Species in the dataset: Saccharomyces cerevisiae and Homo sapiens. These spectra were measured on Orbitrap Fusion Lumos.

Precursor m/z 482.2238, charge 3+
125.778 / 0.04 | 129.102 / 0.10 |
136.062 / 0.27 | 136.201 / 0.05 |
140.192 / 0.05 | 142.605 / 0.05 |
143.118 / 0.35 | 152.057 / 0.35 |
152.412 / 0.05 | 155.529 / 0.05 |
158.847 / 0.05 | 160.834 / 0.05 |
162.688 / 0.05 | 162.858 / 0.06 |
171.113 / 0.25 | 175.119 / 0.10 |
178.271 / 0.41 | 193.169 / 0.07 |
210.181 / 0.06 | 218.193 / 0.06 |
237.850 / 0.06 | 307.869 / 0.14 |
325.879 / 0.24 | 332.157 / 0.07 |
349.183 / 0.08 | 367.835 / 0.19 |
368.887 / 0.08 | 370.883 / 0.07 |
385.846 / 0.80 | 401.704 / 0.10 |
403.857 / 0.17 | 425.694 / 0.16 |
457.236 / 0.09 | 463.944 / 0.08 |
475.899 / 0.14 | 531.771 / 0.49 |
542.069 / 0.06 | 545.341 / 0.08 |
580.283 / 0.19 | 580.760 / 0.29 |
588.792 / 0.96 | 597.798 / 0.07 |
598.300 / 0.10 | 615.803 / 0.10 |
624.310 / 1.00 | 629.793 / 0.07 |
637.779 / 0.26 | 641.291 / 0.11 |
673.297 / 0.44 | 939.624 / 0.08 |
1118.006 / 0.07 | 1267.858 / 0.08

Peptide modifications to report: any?
Yes, the peptide is modified: phosphorylation on S7.

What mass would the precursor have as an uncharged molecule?
Computed: 1443.650 Da. Method: (m/z − 1.00728) × 3.

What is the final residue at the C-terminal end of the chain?
Arginine, symbol R.

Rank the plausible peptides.
VANPRVS[Phospho]YESSR (prob. 0.99)

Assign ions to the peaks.
143.12 = a2 | 171.11 = b2 | 175.12 = y1 | 332.16 = y3-NH3 | 349.18 = y3 | 531.77 = y9-H3PO4^2+ | 580.76 = y9^2+ | 588.79 = y10-H3PO4^2+ | 624.31 = y11-H3PO4^2+ | 637.78 = y10^2+ | 641.29 = y5 | 673.30 = y11^2+

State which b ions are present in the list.
b2.

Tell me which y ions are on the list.
y1, y3, y5, y9, y10 and y11.